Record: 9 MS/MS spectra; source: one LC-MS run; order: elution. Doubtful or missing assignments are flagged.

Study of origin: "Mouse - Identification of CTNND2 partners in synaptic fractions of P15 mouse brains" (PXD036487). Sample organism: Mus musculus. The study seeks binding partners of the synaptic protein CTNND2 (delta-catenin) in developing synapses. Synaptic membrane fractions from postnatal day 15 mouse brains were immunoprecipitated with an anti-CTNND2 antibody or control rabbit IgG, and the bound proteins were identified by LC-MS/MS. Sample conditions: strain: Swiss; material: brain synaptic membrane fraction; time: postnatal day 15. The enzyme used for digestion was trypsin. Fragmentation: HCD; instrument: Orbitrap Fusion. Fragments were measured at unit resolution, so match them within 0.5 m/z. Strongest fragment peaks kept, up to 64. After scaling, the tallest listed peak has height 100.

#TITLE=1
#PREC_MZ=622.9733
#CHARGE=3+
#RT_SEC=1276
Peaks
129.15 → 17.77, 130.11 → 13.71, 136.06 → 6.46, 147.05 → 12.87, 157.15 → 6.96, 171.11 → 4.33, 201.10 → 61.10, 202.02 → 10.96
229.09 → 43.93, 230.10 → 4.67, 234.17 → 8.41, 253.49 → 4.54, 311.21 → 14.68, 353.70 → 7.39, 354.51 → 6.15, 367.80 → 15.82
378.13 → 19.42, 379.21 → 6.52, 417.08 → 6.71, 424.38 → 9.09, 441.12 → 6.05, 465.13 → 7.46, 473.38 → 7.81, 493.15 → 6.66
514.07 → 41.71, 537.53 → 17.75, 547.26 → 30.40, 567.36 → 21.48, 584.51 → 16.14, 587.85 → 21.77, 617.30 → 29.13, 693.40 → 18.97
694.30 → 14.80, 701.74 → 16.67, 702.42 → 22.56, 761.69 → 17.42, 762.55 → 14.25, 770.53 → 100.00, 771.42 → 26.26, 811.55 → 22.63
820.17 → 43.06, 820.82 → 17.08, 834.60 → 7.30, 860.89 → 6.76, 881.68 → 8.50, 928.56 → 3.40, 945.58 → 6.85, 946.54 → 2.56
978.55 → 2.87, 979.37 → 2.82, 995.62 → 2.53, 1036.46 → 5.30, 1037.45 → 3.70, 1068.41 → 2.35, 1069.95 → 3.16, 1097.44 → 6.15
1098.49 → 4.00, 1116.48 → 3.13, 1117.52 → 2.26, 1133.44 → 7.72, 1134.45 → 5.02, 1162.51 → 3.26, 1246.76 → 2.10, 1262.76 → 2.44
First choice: DLVHRLPGGNN[+0.9840]SNNSGSK [uncertain]; DLVHRLPGGNNSNN[+0.9840]SGSK [outside chance]; DLVHRLPGGN[+0.9840]NSNNSGSK [outside chance]
The fragments leave the site open.
Assigned peaks, assuming the first: y1 147.05; y2 234.17; y4 378.13; y7 693.40; y11 1036.46; y12 1133.44; y12²⁺ 567.36; y14²⁺ 701.74; y15²⁺ 770.53; y15³⁺ 514.07; y16²⁺ 820.17; y16³⁺ 547.26; b2 229.09; b4 465.13; b5²⁺ 311.21; b6²⁺ 367.80; b9 945.58; b9²⁺ 473.38; b11²⁺ 587.85; b17²⁺ 860.89; y1-H2O 129.15; y12-NH3 1116.48; b9-NH3 928.56; a2 201.10; y15-H2O²⁺ or y15-NH3²⁺ 761.69; precursor-H2O³⁺ 617.30; y4 isotope 379.21; b9 isotope 946.54; y11 isotope 1037.45; y12-NH3 isotope 1117.52; y12 isotope 1134.45

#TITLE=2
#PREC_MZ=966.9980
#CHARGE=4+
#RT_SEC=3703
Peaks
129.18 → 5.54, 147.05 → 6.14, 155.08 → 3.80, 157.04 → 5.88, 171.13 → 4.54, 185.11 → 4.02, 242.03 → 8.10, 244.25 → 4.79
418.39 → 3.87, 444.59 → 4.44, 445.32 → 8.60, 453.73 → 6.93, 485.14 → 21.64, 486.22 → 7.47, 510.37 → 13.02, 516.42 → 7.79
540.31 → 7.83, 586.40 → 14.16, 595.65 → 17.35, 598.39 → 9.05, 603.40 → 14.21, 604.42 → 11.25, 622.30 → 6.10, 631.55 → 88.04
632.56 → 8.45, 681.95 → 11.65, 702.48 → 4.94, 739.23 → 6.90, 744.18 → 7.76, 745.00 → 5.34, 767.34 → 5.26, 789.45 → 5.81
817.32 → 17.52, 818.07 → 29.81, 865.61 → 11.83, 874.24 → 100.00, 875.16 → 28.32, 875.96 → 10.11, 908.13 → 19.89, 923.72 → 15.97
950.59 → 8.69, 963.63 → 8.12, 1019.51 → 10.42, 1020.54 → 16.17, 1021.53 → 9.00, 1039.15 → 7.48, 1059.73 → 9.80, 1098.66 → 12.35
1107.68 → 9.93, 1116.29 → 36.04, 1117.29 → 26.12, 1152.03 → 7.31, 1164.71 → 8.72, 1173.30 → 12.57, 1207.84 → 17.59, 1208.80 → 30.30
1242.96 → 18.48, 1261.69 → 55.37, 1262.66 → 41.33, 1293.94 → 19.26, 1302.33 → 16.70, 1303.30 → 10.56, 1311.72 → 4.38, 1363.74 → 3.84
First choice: ILRDVHTALSTPGSGQLPGTNDLASTPGSGSSSVSAGLQK at M+1 [favoured]; ILRDVHTALSTPGSGQ[+0.9840]LPGTNDLASTPGSGSSSVSAGLQK [outside chance]
Assigned peaks, assuming the first: y1 147.05; y4 445.32; y5 516.42; y6 603.40; y7 702.48; y8 789.45; y10 963.63; y11 1020.54; y12 1107.68; y13 1164.71; y14 1261.69; y14²⁺ 631.55; y23²⁺ 1059.73; y26²⁺ 1208.80; b7²⁺ 418.39; b8²⁺ 453.73; b9 1019.51; b9²⁺ 510.37; b11 1207.84; b17²⁺ 874.24; b26²⁺ 1302.33; y1-H2O 129.18; y6-NH3 586.40; y24²⁺ or b22²⁺ 1116.29; y11 isotope 1021.53; y14 isotope 1262.66

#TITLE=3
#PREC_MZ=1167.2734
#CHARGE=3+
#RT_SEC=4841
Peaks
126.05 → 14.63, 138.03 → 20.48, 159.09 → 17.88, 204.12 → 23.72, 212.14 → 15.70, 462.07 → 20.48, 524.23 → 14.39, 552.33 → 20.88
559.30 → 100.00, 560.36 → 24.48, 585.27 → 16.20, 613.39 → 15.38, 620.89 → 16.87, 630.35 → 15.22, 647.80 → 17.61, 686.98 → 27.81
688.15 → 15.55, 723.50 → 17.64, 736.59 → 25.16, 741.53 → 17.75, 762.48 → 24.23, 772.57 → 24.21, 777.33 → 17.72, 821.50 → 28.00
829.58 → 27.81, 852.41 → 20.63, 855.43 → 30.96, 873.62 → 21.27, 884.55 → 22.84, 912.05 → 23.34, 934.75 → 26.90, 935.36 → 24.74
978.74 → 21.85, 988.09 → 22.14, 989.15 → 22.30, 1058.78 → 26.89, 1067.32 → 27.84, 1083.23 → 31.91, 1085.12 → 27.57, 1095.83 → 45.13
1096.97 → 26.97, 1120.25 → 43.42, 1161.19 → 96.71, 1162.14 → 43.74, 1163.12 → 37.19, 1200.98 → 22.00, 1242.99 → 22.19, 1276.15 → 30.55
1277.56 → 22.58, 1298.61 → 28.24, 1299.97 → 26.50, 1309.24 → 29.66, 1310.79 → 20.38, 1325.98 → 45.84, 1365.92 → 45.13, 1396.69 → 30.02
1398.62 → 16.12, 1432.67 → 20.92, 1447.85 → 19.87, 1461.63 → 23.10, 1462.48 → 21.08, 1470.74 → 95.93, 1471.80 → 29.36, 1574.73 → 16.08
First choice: no peptide assigned

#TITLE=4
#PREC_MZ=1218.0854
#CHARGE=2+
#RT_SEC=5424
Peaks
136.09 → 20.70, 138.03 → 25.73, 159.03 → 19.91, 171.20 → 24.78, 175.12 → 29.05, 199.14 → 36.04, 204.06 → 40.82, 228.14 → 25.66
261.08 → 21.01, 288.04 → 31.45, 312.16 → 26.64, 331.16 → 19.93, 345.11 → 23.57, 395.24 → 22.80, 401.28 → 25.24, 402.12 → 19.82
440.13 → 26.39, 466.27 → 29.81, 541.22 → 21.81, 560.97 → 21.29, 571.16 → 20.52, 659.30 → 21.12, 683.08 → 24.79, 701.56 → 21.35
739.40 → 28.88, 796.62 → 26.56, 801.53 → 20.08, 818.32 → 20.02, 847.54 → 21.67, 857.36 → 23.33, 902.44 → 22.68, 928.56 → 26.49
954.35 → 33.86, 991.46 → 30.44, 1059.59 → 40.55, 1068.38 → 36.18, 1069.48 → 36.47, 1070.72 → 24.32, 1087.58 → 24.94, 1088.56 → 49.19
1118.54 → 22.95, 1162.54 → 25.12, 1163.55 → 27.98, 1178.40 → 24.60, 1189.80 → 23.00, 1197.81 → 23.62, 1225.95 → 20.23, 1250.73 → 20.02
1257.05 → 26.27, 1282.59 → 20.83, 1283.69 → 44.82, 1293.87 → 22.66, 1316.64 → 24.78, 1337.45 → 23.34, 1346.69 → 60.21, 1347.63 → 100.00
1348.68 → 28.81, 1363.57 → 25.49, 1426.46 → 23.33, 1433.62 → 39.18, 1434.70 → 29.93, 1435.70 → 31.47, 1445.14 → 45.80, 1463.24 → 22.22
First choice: VVLTAGSEGWSPSSGPDM[+15.9949]EELLR at M+2 [probable]
Order taken from the database: T4-G6, S7-W10, P12-S13, S14-M18
Assigned peaks: y1 175.12; y2 288.04; y3 401.28; y5 659.30; y10 1162.54; y12 1346.69; y13 1433.62; b2 199.14; b3 312.16; b6 541.22; b11 1087.58; y14-H2O²⁺ 801.53; b4-H2O 395.24; b5-H2O 466.27; b8-H2O 739.40; b11-H2O 1069.48; a2 171.20; imm(W) 159.03; y13 isotope 1434.70

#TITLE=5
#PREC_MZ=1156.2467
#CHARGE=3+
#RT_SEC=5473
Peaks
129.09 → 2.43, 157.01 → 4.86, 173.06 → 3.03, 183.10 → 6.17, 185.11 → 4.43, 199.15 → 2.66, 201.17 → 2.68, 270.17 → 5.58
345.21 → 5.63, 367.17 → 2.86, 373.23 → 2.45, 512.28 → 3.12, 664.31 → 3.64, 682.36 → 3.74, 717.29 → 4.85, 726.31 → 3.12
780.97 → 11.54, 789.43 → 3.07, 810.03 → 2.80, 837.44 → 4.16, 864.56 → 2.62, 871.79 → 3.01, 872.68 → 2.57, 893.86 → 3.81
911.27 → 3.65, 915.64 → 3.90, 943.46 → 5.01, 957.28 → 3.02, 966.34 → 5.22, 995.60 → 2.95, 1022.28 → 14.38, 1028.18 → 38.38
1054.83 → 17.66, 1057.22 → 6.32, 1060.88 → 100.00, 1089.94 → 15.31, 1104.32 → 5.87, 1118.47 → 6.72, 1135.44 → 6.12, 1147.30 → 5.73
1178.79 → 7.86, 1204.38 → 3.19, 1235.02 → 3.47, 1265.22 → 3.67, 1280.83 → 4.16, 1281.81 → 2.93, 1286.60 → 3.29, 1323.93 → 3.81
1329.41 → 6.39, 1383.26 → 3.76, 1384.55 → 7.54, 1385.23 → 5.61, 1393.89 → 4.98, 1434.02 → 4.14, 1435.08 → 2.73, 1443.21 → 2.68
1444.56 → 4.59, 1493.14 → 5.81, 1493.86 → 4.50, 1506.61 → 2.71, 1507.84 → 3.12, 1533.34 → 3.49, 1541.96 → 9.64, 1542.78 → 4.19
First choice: VTSPPTVQSTISSSPIHQLSSTIGTYATLS[+79.9663]PTK [probable]
Order taken from the database: V1-T2, P5-V7, S9-T10, S12-L19, S20-I23, G24-A27, T28-L29, P31-K33
Assigned peaks: y3 345.21; y4 512.28; y6 726.31; y10 1118.47; y14 1506.61; y22²⁺ 1178.79; y23²⁺ 1235.02; y25²⁺ 1329.41; y29²⁺ 1541.96; y30³⁺ 1060.88; y31³⁺ 1089.94; b2 201.17; b7 682.36; y1-H2O 129.09; y29-H2O³⁺ 1022.28; y30-H2O³⁺ 1054.83; b2-H2O 183.10; b3-H2O 270.17; b4-H2O 367.17; b7-H2O 664.31; y29³⁺ or y30-H3PO4³⁺ 1028.18

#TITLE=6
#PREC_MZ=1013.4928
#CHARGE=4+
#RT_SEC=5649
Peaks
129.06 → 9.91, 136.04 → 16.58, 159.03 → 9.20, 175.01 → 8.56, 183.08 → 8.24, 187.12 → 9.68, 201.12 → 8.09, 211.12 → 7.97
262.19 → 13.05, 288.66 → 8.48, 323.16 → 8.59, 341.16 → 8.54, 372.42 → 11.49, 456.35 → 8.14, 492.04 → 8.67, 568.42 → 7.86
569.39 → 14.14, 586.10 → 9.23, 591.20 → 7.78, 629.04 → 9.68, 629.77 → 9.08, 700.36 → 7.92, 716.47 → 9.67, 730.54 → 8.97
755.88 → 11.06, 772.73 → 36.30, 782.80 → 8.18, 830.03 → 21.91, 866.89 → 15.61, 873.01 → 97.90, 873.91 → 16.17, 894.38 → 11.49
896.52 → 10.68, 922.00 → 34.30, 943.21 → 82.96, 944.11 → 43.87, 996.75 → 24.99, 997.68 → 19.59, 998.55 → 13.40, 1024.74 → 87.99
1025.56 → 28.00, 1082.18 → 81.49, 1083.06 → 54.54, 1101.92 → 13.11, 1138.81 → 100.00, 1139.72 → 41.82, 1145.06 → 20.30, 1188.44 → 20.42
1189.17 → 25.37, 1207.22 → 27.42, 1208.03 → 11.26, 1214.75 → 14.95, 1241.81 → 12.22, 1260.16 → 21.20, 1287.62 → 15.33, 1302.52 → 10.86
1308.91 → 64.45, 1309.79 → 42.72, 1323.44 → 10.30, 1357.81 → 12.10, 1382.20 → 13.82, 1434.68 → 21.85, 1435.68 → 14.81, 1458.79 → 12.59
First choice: FKDSEEISSTYFPGSVIDYPEDIGVSLDRTITPESR at M+1 [probable]
Order taken from the database: F1-Y11, G14-V16, E21-D22, I23-E34
Assigned peaks: y1 175.01; y2 262.19; y14²⁺ 772.73; y16²⁺ 894.38; y17²⁺ 943.21; y18²⁺ 1024.74; y19²⁺ 1082.18; y20²⁺ 1138.81; y23²⁺ 1260.16; y24²⁺ 1308.91; y24³⁺ 873.01; y25²⁺ 1382.20; y25³⁺ 922.00; b11 1287.62; b12 1434.68; y21²⁺ or b32³⁺ 1188.44; imm(Y) 136.04; b12 isotope 1435.68

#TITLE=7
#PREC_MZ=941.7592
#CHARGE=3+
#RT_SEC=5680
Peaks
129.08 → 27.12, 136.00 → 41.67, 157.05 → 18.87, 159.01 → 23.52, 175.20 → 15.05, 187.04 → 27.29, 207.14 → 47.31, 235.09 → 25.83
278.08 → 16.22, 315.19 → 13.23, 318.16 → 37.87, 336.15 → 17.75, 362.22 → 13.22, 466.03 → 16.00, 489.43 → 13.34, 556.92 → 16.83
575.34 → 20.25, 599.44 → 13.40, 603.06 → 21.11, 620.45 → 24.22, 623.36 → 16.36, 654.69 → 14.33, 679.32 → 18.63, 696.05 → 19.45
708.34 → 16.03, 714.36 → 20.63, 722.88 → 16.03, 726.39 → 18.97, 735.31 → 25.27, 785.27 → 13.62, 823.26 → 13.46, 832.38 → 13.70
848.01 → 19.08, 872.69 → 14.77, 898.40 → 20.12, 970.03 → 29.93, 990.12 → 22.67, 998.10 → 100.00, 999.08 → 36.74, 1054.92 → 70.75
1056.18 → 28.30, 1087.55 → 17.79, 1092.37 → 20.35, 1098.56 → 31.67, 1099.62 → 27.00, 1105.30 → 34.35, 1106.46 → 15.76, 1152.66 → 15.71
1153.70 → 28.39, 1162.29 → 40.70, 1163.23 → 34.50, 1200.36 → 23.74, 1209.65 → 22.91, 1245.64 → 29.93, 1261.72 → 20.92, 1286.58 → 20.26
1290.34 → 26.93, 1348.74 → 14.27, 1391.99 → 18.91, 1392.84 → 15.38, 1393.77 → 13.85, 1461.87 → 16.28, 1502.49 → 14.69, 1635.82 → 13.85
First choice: SFTYNTIGEDSDVFFSLYDMREGK at M+2 [secure]
Order taken from the database: S1-F2, G8-F14, S16-L17, R21-K24
Assigned peaks: y4 489.43; y5 620.45; y6 735.31; y7 898.40; y9 1098.56; y10 1245.64; y10²⁺ 623.36; y17²⁺ 998.10; y18²⁺ 1054.92; y19²⁺ 1105.30; y20²⁺ 1162.29; b2 235.09; b3 336.15; b6 714.36; y1-H2O 129.08; y3-H2O 315.19; b3-H2O 318.16; a2 207.14; imm(Y) 136.00; y9 isotope 1099.62

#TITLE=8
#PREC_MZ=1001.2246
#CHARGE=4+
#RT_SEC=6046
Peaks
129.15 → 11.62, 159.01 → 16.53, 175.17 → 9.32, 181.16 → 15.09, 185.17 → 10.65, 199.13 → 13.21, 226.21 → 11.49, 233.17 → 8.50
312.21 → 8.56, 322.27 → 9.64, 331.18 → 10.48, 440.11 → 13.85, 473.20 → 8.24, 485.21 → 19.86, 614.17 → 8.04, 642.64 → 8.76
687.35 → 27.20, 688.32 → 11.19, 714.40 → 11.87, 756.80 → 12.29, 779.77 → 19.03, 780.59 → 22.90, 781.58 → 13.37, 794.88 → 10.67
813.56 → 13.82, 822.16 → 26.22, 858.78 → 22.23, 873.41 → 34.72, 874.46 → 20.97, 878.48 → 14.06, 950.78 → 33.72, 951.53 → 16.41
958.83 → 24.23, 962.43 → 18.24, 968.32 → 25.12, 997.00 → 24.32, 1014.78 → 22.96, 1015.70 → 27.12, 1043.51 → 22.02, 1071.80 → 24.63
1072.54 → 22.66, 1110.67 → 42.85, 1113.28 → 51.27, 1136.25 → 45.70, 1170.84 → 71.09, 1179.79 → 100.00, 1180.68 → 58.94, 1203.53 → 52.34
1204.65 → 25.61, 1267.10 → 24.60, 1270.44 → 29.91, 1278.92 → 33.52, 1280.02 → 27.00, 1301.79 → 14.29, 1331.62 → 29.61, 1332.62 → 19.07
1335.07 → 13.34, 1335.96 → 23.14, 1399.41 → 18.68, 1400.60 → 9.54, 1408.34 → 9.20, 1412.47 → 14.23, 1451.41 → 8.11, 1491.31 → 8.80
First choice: KPPLFNMNAMSALYHIAQNESPTLQSNEWSDYFR at M+2 [favoured]; KPPLFNMN[+0.9840]AMSALYHIAQNESPTLQSNEWSDYFR at M+1 [outside chance]; KPPLFN[+0.9840]MNAMSALYHIAQNESPTLQSNEWSDYFR at M+1 [outside chance]
The 1 Da shift has two readings: isotope or deamidation.
Assigned peaks, assuming the first: y1 175.17; y2 322.27; y3 485.21; y5 687.35; y6 873.41; y9 1203.53; y10 1331.62; y13²⁺ 822.16; b2 226.21; b15²⁺ 858.78; b17²⁺ 950.78; b18²⁺ 1014.78; b19²⁺ 1071.80; b20²⁺ 1136.25; b21²⁺ 1179.79; b23²⁺ 1278.92; b24²⁺ 1335.07; b25²⁺ 1399.41; b26³⁺ 962.43; b28³⁺ 1043.51; b21-H2O²⁺ 1170.84; imm(W) 159.01; y5 isotope 688.32; y6 isotope 874.46; y9 isotope 1204.65; y10 isotope 1332.62

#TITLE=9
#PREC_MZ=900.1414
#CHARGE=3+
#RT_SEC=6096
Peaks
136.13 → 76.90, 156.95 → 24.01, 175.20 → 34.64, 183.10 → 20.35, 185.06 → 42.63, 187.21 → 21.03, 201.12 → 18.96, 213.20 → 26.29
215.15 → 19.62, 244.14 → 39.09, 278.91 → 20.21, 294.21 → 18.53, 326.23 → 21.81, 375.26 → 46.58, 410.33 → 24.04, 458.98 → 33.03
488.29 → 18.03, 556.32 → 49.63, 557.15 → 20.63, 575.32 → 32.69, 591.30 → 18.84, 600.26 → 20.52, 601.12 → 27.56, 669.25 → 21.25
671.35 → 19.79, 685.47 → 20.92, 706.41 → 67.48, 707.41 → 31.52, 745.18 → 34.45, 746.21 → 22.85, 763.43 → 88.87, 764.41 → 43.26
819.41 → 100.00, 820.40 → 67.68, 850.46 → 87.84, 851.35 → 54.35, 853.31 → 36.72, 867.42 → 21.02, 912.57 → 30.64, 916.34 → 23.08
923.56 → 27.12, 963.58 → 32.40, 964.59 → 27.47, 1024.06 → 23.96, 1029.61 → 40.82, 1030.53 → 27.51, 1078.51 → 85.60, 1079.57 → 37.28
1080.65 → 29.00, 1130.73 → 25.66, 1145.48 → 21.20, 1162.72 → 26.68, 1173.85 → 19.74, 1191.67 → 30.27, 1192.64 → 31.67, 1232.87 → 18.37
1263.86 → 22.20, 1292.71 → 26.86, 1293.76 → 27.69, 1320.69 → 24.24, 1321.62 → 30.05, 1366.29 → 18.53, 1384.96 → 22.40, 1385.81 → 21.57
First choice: SRLSFDLPLTSSTTLDLSGMSISIR at M+1 [secure]
Order taken from the database: S1-R2, L3-F5, D6-L7, S11-T13, G19-M20, S23-I24
Assigned peaks: y1 175.20; y3 375.26; y4 488.29; y5 575.32; y7 763.43; y8 850.46; y9 963.58; y10 1078.51; y11 1191.67; y12 1292.71; b2 244.14; b5 591.30; b7 819.41; b7²⁺ 410.33; b8²⁺ 458.98; b9 1029.61; b10 1130.73; y6 or b6 706.41; y7 isotope 764.41; b7 isotope 820.40; y8 isotope 851.35; b9 isotope 1030.53; y10 isotope 1079.57